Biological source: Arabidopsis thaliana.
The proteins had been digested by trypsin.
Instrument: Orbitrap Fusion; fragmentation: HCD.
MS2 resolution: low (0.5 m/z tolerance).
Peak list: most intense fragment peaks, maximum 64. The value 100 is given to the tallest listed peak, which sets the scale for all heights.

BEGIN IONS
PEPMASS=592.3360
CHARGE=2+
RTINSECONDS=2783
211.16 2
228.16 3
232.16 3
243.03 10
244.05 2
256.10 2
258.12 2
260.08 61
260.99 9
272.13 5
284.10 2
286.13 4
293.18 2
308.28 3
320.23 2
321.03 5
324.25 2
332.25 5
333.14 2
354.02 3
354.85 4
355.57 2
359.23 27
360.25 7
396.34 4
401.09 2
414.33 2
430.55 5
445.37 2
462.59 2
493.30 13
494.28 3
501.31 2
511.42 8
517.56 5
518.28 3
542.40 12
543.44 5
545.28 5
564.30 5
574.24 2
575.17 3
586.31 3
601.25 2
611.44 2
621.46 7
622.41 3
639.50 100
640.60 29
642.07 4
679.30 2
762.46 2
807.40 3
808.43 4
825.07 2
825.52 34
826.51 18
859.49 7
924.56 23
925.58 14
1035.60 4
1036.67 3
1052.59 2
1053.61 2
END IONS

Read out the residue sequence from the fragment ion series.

Taking the precursor at m/z 592.3360 with its charge of 2+, we get a neutral mass of 1182.657 Da.

y ladder from the C-terminus, baseline water + proton = 19.018:
y 332.25: +313.23 = a gap of unknown composition
y 445.37: +113.12 = L/I
y 542.40: +97.03 = P
y 639.50: +97.10 = P
y 825.52: +186.02 = W
y 924.56: +99.04 = V
y 1052.59: +128.03 = K/Q
Last y -> MH+ (whole peptide): 131.07 = M

b ladder from the N-terminus, baseline proton = 1.007:
b2 260.08: +259.07 = a gap consistent with C + R, or K/Q + M
b3 359.23: +99.15 = V
b4 545.28: +186.05 = W

Combined: M(K/Q)VWPPL[313.23]. These steps give only the mass of each gap. L is written for L/I.

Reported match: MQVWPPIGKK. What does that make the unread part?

313.23 Da is GKK, whose residues add up to 313.211.
Total: 1182.658 Da calculated, 1182.657 Da from the precursor.

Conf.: near certain, 99%
Assignments: 332.25 = y(3), 445.37 = y(4), 542.40 = y(5), 639.50 = y(6), 825.52 = y(7), 924.56 = y(8), 1052.59 = y(9), 260.08 = b(2), 359.23 = b(3), 545.28 = b(4), 258.12 = y(2)-NH3, 621.46 = y(6)-H2O, 808.43 = y(7)-NH3, 1035.60 = y(9)-NH3, 243.03 = b(2)-NH3, 232.16 = a(2), 360.25 = b(3)+i, 543.44 = y(5)+i, 640.60 = y(6)+i, 826.51 = y(7)+i, 925.58 = y(8)+i, 1036.67 = y(9)-NH3+i, 1053.61 = y(9)+i